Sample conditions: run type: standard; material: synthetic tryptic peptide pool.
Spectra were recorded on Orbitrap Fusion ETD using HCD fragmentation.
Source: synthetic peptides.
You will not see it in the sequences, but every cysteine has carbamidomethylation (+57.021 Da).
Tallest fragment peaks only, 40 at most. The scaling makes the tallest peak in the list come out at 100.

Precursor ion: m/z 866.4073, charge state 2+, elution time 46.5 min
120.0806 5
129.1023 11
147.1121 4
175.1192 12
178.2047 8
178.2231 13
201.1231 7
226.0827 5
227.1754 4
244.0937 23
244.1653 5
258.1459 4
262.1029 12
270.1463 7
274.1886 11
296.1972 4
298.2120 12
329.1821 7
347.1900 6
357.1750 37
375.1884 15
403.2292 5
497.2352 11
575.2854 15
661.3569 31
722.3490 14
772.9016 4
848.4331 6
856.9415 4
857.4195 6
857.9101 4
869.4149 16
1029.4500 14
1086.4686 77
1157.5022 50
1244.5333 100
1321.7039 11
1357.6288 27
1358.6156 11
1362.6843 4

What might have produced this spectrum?
SSSLLSAGCFFGDEVR
ID confidence: near certain, 99%

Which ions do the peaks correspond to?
{"175.1192": "y1", "274.1886": "y2", "403.2292": "y3", "722.3490": "y6", "869.4149": "y7", "1029.4500": "y8", "1086.4686": "y9", "1244.5333": "y11", "1357.6288": "y12", "262.1029": "b3", "375.1884": "b4", "244.0937": "b3-H2O", "357.1750": "b4-H2O", "347.1900": "a4", "201.1231": "SL internal", "227.1754": "LL internal", "329.1821": "LSAG internal", "120.0806": "imm. F", "1358.6156": "y12 isotope"}

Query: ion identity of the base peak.
Assignment for m/z 1244.5333: y11, i.e. the last 11 residues (SAGCFFGDEVR), charge 1+.

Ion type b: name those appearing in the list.
b3 and b4.

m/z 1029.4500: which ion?
The peak at m/z 1029.4500 belongs to y8, i.e. the last 8 residues (CFFGDEVR), charge 1+.